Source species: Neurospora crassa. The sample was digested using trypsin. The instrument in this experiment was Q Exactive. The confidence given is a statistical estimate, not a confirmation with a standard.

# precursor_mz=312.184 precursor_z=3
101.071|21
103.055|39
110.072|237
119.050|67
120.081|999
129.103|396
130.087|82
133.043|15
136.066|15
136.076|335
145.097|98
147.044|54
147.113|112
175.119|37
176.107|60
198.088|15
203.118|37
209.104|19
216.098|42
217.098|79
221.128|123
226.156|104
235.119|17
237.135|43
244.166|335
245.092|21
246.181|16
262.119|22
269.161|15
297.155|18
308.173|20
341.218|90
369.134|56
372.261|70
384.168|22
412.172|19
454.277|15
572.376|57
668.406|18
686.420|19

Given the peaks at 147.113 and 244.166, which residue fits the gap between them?
That is a gap of 97.053, so it matches proline (P) (residue mass 97.053).

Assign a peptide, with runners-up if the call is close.
TFNTVKPK - very strong, 99%

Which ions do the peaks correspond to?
[(120.081, "Imm-F"), (129.103, "y1-H2O"), (244.166, "y2"), (221.128, "a2"), (147.113, "y1"), (226.156, "y2-H2O"), (130.087, "y1-NH3"), (372.261, "y3"), (572.376, "y5"), (216.098, "int(NT)"), (262.119, "int(FN)"), (686.420, "y6"), (668.406, "y6-H2O"), (198.088, "int(NT-H2O)")]

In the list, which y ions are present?
y1, y2, y3, y5 and y6.